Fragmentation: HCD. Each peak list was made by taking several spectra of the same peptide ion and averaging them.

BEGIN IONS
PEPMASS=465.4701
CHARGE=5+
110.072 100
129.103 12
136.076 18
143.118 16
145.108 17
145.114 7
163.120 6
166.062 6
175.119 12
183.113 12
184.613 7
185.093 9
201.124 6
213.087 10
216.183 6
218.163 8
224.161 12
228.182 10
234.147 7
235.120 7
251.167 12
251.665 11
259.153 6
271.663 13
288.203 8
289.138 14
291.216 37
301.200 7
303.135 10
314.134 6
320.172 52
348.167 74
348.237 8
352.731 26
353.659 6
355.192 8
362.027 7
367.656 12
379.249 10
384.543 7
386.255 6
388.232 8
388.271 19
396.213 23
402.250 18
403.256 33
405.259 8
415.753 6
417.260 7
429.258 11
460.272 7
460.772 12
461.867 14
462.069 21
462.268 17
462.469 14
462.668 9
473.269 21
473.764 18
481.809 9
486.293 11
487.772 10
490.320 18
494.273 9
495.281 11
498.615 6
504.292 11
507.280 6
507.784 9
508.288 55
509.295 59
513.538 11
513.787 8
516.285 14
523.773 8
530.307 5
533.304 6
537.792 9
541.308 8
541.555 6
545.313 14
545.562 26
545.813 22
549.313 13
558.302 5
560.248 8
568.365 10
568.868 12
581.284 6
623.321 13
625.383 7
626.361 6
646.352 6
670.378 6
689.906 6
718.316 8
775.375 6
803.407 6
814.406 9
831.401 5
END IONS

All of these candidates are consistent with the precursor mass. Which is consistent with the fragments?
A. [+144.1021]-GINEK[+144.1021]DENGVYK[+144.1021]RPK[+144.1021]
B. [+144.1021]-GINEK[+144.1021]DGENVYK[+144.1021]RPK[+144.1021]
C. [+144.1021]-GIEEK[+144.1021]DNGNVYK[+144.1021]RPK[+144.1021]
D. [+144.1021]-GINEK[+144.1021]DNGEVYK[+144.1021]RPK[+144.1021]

A: [+144.1021]-GINEK[+144.1021]DENGVYK[+144.1021]RPK[+144.1021]. The matched b and y ions number 17 for A, 12 for B, 8 for C and 14 for D.

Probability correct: 99%
Identified fragments:
136.076: immonium Y
145.108: cleaved tag
291.216: y1
379.249: y7 3+
388.271: y2
415.753: b5 2+
417.260: y8 3+
429.258: b3
460.272: y9 3+
461.867: parent-H2O 5+
462.069: parent-NH3 5+
462.268: parent-NH3 5+ M+1
462.469: parent-NH3 5+ M+2
462.668: parent-NH3 5+ M+3
473.269: b6 2+
473.764: b6 2+ M+1
481.809: y5-NH3 2+
490.320: y5 2+
498.615: y10 3+
530.307: a4
537.792: b7 2+
558.302: b4
568.365: y7 2+
568.868: y7 2+ M+1
623.321: b9 2+
625.383: y8 2+
670.378: y13 3+
689.906: y9 2+